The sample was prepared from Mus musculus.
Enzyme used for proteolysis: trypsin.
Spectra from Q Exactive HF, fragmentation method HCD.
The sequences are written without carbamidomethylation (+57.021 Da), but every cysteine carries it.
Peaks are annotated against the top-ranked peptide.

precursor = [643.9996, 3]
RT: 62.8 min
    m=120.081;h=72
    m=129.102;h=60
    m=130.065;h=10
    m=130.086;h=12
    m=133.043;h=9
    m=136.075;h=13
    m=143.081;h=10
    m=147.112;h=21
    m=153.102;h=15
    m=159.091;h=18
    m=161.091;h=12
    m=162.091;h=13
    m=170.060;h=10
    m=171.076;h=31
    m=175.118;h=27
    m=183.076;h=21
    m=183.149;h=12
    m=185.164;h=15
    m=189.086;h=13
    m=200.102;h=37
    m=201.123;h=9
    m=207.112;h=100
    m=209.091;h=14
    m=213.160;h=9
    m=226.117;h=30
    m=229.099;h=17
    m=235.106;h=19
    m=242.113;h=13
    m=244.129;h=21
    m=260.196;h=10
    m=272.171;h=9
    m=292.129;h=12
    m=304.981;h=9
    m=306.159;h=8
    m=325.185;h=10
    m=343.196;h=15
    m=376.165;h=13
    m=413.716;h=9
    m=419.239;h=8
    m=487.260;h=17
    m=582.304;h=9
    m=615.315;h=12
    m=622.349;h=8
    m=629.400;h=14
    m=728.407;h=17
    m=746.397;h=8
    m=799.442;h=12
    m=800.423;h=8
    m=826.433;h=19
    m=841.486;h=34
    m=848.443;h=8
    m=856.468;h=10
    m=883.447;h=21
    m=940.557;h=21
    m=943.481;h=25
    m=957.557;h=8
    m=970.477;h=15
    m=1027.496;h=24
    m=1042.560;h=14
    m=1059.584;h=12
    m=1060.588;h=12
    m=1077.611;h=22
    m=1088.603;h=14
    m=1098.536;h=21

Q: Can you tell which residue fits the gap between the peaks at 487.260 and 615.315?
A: With a residue mass of 128.059, glutamine (Q) matches the gap of 128.055.

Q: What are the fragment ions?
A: 175.118 y1 +R; 487.260 y4 +PNT; 615.315 y5 +Q; 728.407 y6 +L; 841.486 y7 +I; 940.557 y8 +V; 1077.611 y9 +H; 746.397 y14^2+; 848.443 y16^2+ +GF; 235.106 b2 +SF; 292.129 b3 +G; 1060.588 y9-NH3; 207.112 a2; 120.081 F immonium

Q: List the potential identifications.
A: SFGFGGSNVHVILQPNTR (0.99)

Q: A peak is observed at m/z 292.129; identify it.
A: The ion b3 accounts for m/z 292.129: the first 3 residues (SFG), charge 1+.

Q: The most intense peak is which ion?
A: m/z 207.112 corresponds to a2, i.e. the first 2 residues (SF), charge 1+, minus CO.

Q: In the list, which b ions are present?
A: b2 and b3.